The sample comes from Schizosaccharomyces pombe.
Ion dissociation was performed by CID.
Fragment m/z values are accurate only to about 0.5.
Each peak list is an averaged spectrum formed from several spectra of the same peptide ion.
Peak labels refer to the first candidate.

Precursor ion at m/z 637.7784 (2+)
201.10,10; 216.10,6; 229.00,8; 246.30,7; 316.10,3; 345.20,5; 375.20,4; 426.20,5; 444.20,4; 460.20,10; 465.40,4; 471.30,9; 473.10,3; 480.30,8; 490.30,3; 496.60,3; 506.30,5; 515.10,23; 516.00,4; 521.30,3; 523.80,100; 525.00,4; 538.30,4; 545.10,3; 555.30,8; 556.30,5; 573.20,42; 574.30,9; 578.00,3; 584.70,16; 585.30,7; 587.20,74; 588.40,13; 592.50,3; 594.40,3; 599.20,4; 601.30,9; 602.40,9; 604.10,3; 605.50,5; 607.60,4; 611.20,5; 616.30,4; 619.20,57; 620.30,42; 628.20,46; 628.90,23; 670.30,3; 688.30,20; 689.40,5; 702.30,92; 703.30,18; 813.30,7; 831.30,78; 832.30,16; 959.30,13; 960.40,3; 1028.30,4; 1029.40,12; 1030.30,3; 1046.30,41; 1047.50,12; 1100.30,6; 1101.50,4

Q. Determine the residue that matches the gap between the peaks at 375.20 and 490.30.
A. The gap is 115.10, which matches aspartate (D), residue mass 115.03.

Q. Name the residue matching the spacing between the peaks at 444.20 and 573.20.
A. A difference of 129.00 is observed; it matches glutamate (E), residue mass 129.04.

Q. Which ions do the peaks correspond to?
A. 375.20 = y3 +EAR, 490.30 = y4 +D, 587.20 = y5 +P, 702.30 = y6 +D, 831.30 = y7 +E, 959.30 = y8 +Q, 480.30 = y8 2+, 1046.30 = y9 +S, 523.80 = y9 2+, 229.00 = b2 +DI, 316.10 = b3 +S, 444.20 = b4 +Q, 573.20 = b5 +E, 688.30 = b6 +D, 1029.40 = b9 +PDE, 1100.30 = b10 +A, 473.10 = y4-NH3, 813.30 = y7-H2O, 471.30 = y8-H2O 2+, 1028.30 = y9-H2O, 426.20 = b4-H2O, 555.30 = b5-H2O, 670.30 = b6-H2O, 201.10 = a2, 628.90 = parent-H2O 2+, 574.30 = b5 M+1, 689.40 = b6 M+1, 703.30 = y6 M+1, 832.30 = y7 M+1, 960.40 = y8 M+1, 1030.30 = b9 M+1, 1047.50 = y9 M+1, 1101.50 = b10 M+1

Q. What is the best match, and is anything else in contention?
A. DISQEDPDEAR
Probability: 0.99

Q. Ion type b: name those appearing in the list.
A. b2, b3, b4, b5, b6, b9 and b10.

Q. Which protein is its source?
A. Succinate--CoA ligase [ADP-forming] subunit beta, mitochondrial (SPCC1620.08, O94415), residues 263 to 273.